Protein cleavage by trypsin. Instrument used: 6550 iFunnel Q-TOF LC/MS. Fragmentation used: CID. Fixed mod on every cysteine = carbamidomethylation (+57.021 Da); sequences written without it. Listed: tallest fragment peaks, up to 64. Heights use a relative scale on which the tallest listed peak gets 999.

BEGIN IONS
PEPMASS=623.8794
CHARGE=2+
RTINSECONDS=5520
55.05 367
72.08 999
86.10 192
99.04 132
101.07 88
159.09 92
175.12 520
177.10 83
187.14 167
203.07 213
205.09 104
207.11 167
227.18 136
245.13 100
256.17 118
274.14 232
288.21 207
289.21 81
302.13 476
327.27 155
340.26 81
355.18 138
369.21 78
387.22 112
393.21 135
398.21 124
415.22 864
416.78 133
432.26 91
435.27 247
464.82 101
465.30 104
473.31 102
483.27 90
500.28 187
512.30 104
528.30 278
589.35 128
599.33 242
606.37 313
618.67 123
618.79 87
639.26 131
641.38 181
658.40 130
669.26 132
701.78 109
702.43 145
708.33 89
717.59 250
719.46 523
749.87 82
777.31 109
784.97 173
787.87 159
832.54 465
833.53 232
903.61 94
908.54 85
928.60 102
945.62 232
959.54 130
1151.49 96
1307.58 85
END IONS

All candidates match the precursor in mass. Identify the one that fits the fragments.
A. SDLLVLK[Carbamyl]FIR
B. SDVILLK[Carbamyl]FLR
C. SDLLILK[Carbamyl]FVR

(B)
Number of matched b and y ions: 9 for A, 15 for B and 2 for C.

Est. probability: 90%
Matched peaks:
72.08 imm(V)
86.10 imm(L/I)
175.12 y1
203.07 b2
227.18 internal-IL
274.14 a3
288.21 y2
302.13 b3
340.26 internal-ILL
415.22 b4
416.78 y6^2
432.26 internal-LK[Carbamyl]F
435.27 y3
473.31 y7^2
528.30 b5
589.35 y4-NH3
606.37 y4
641.38 b6
702.43 y5-NH3
719.46 y5
832.54 y6
928.60 y7-NH3
945.62 y7
959.54 b8